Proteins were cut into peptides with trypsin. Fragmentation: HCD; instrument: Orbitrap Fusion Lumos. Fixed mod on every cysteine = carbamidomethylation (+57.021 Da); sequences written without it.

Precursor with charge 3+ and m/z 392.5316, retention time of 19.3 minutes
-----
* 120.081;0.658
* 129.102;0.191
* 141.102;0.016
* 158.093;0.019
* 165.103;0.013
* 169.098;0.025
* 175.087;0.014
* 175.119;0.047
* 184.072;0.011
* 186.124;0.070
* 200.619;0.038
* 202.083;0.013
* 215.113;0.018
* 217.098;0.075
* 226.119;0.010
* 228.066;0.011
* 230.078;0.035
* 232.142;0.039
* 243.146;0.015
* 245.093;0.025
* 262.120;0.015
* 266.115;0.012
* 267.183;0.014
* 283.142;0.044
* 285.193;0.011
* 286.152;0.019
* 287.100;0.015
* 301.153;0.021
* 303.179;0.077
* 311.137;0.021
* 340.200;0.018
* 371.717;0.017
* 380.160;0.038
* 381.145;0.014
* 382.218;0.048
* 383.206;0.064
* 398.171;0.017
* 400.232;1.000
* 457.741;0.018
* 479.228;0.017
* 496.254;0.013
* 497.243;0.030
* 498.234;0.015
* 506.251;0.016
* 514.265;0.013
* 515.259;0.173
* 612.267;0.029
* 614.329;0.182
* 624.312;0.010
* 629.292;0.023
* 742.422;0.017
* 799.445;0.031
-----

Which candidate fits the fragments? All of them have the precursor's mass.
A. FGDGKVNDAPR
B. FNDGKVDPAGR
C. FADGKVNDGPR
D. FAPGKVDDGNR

The peptide is FNDGKVDPAGR (B). Matched b and y ions per candidate: 3 for A, 12 for B, 2 for C and 1 for D.

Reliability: almost certain, 99%
Annotated peaks: 175.119 = y1, 232.142 = y2, 303.179 = y3, 400.232 = y4, 200.619 = y4^2, 515.259 = y5, 614.329 = y6, 742.422 = y7, 371.717 = y7^2, 799.445 = y8, 457.741 = y9^2, 262.120 = b2, 158.093 = y1-NH3, 215.113 = y2-NH3, 286.152 = y3-NH3, 383.206 = y4-NH3, 497.243 = y5-H2O, 498.234 = y5-NH3, 506.251 = y10-NH3^2, 245.093 = b2-NH3, 141.102 = internal-PA-CO, 169.098 = internal-PA, 186.124 = internal-GK, 202.083 = internal-ND-CO, 226.119 = internal-PAG, 230.078 = internal-ND, 285.193 = internal-GKV, 287.100 = internal-NDG, 301.153 = internal-DGK, 120.081 = F immonium